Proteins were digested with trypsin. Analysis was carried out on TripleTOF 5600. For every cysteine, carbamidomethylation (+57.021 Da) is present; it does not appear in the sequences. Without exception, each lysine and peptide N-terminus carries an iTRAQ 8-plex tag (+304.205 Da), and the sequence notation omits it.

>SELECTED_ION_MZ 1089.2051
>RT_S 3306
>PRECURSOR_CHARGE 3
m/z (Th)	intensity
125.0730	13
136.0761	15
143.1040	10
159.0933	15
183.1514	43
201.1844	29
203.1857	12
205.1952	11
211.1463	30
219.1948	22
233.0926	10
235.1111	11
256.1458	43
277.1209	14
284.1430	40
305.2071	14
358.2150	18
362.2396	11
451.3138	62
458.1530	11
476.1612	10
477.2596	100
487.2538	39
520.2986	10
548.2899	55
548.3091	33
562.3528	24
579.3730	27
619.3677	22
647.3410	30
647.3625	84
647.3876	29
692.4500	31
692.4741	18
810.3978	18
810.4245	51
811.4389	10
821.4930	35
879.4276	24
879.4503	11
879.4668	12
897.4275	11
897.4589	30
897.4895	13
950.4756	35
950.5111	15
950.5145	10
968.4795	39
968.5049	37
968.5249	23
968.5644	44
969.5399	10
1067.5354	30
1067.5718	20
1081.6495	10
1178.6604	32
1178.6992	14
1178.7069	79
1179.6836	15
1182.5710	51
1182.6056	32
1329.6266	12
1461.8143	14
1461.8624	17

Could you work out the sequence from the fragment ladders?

In neutral form, the 3+ precursor at m/z 1089.2051 has a mass of 3264.593 Da.

y series, read from the C-terminus, beginning at water plus a proton (19.018):
y1 451.3138: +432.2960 = K(+304.21)
y2 579.3730: +128.0592 = Q
y3 692.4500: +113.0770 = L/I
y4 821.4930: +129.0430 = E
y5 968.5644: +147.0714 = F
y6 1081.6495: +113.0851 = L/I
y7 1178.7069: +97.0574 = P
Mass difference, last y ion to MH+: 2086.89 = an open gap

Reading the b ions from the N-terminus, with a proton (1.007) as the start:
b1 362.2396: +361.2323 = G with the terminal +304.21
b2 477.2596: +115.0200 = D
b3 548.2899: +71.0303 = A
b4 647.3625: +99.0726 = V
b5 810.4245: +163.0620 = Y
b6 897.4589: +87.0344 = S
b7 968.5049: +71.0460 = A
b8 1067.5718: +99.0669 = V
b9 1182.6056: +115.0338 = D

Between the cleavages of b 1182.6056 and y 1178.7069, by the precursor mass: 905.30 = an open gap

Result: GDAVYSAVD[905.30]PLFELQK, incomplete where a mass is shown. Mass does not tell L from I, so L stands for either.

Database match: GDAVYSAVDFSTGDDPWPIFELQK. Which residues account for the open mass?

The gap of 905.30 is FSTGDDPW, calculated 905.356.
Whole peptide: calculated 3264.644 Da, measured 3264.593.

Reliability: near certain
Annotated peaks: 451.3138 [y1], 579.3730 [y2], 692.4500 [y3], 821.4930 [y4], 968.5644 [y5], 1081.6495 [y6], 1178.7069 [y7], 1461.8624 [y9], 362.2396 [b1], 477.2596 [b2], 548.2899 [b3], 647.3625 [b4], 810.4245 [b5], 897.4589 [b6], 968.5049 [b7], 1067.5718 [b8], 1182.6056 [b9], 562.3528 [y2-NH3], 879.4503 [b6-H2O], 950.4756 [b7-H2O], 520.2986 [a3], 619.3677 [a4], 487.2538 [PIFE internal], 136.0761 [Imm-Y], 159.0933 [Imm-W]